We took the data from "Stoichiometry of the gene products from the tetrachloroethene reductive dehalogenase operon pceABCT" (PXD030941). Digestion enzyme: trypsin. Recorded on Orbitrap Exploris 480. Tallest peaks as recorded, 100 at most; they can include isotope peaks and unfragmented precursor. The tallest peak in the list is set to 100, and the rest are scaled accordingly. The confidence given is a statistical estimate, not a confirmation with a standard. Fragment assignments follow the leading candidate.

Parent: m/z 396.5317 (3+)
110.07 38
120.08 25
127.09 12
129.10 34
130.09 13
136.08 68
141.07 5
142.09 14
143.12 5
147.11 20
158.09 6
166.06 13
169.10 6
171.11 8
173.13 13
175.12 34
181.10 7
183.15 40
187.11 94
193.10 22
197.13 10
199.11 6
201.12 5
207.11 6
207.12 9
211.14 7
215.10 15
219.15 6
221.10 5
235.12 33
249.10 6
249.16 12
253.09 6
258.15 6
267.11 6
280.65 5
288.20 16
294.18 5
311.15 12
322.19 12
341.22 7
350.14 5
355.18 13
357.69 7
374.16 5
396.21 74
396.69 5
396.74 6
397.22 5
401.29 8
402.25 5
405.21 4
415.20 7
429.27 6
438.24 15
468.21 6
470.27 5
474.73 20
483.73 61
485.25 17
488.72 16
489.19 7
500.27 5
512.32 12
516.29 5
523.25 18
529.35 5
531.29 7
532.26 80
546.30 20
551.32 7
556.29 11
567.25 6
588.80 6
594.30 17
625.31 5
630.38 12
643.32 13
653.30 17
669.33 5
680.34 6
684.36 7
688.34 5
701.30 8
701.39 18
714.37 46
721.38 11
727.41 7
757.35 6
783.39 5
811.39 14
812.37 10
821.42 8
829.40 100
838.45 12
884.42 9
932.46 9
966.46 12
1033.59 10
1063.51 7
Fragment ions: 110.07 = immonium H; 120.08 = immonium F; 129.10 = a2; 158.09 = y1-NH3; 175.12 = y1; 288.20 = y2; 523.25 = y4-NH3; 669.33 = y5; 884.42 = y7
Rank 1: VGFSQEDHIR
How sure: highly likely, 90%
Mods: none; Calculated monoisotopic mass: 1186.5731 Da; Share of listed intensity explained: 12%; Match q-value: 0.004; Neutral mass: 1186.573 Da